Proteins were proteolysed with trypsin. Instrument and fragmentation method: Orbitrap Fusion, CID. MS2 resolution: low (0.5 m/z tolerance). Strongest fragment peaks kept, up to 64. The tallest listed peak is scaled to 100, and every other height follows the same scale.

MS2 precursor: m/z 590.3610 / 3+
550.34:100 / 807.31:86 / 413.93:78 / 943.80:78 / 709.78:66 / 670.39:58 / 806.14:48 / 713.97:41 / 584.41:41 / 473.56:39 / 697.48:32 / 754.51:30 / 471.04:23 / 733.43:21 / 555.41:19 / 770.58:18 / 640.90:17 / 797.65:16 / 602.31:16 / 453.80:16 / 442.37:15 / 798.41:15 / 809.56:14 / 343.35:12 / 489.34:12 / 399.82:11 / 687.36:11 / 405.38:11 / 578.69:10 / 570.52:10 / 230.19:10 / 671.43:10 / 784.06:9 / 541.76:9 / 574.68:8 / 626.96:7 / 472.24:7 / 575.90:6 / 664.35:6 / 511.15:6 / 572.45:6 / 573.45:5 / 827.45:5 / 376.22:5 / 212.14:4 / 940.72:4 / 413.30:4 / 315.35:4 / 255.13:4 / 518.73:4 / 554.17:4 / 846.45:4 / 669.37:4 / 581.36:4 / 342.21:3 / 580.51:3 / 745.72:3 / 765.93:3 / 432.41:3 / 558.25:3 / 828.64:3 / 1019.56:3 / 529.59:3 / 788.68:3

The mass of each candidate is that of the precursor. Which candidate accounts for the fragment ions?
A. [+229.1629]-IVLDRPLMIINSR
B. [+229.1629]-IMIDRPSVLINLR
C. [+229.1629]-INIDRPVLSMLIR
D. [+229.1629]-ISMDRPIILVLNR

Option A. Matches (b and y ions) = 21 for A, 3 for B, 5 for C and 5 for D.

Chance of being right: 0.99
Annotated peaks:
a1: 315.35
b1: 343.35
y3: 376.22
b5²⁺: 413.93
b2: 442.37
y4: 489.34
y9²⁺: 550.34
b3: 555.41
y5: 602.31
b9²⁺: 640.90
y11²⁺: 664.35
b4: 670.39
b4 iso1: 671.43
b10²⁺: 697.48
y12²⁺: 713.97
y6: 733.43
b11²⁺: 754.51
b5-NH3: 809.56
y7: 846.45